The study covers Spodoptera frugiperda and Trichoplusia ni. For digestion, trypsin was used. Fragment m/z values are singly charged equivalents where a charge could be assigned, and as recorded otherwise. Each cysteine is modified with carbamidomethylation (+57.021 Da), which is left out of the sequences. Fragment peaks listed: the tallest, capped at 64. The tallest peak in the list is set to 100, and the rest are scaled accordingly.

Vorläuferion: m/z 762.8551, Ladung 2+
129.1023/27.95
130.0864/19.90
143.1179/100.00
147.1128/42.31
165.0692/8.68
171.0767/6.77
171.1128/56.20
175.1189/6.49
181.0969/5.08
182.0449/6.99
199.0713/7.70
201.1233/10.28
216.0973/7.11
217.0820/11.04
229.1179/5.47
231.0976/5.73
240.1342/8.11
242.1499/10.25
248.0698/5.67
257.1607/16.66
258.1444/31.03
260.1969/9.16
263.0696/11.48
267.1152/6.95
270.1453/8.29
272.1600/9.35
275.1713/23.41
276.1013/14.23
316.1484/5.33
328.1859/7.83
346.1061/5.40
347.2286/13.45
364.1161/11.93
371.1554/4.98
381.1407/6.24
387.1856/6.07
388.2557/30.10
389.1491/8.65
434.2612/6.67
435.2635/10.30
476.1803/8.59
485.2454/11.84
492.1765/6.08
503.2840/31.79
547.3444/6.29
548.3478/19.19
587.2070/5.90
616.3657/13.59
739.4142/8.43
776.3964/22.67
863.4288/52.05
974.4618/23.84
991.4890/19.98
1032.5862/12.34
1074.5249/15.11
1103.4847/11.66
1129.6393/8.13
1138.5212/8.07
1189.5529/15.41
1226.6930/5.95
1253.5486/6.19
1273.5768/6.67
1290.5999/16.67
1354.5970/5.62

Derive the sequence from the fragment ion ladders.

With a charge of 2+, the precursor at m/z 762.8551 amounts to 1523.696 Da as a neutral molecule.

The y series is read from the C-terminus and starts from water plus a proton (19.018):
y1 147.1128: +128.0950 = K
y2 275.1713: +128.0585 = Q
y3 388.2557: +113.0844 = L/I
y4 503.2840: +115.0283 = D
y5 616.3657: +113.0817 = L/I
y6 776.3964: +160.0307 = C(+57.02)
y7 863.4288: +87.0324 = S
y8 991.4890: +128.0602 = Q
y9 1138.5212: +147.0322 = M(+15.99)
y10 1253.5486: +115.0274 = D
y11 1354.5970: +101.0484 = T
Between the last y ion and the whole peptide (MH+): 170.11 = a gap that fits A + V, or G + L/I (order open)

b-ion series, N-terminus onward, starting at 1.007 (a proton):
b2 171.1128: +170.1055 = a gap that fits A + V, or G + L/I (order open)
b3 272.1600: +101.0472 = T
b4 387.1856: +115.0256 = D

From these steps alone: <170.1055>TDM[Oxidation]QSCLDLQK. Leu and Ile weigh the same, so both are written L.

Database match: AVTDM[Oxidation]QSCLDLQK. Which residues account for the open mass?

170.1055 Da is AV, whose residues add up to 170.106.
The whole peptide comes to 1523.696 Da, against 1523.696 measured.

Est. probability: 0.99
Annotation:
a2 143.1179
b2 171.1128
y7 863.4288
y1 147.1128
y4 503.2840
y2-NH3 258.1444
y3 388.2557
y1-H2O 129.1023
y8-NH3 974.4618
y2 275.1713
y6 776.3964
y8 991.4890
y1-NH3 130.0864
y11-CH4SO 1290.5999
y2-H2O 257.1607
y10-CH4SO 1189.5529
y9-CH4SO 1074.5249
M[Oxidation]Q internal 276.1013
y5 616.3657
TDM[Oxidation] internal 364.1161
DM[Oxidation] internal 263.0696
TD internal 217.0820
VT internal 201.1233
LQ internal 242.1499
b3 272.1600
CLD internal 389.1491
SCLD internal 476.1803
y9 1138.5212
TD-H2O internal 199.0713
QS internal 216.0973
y10 1253.5486
TDM[Oxidation]Q internal 492.1765
b4 387.1856
SC internal 248.0698
y11 1354.5970
LD internal 229.1179
TDM[Oxidation]-H2O internal 346.1061
VTD internal 316.1484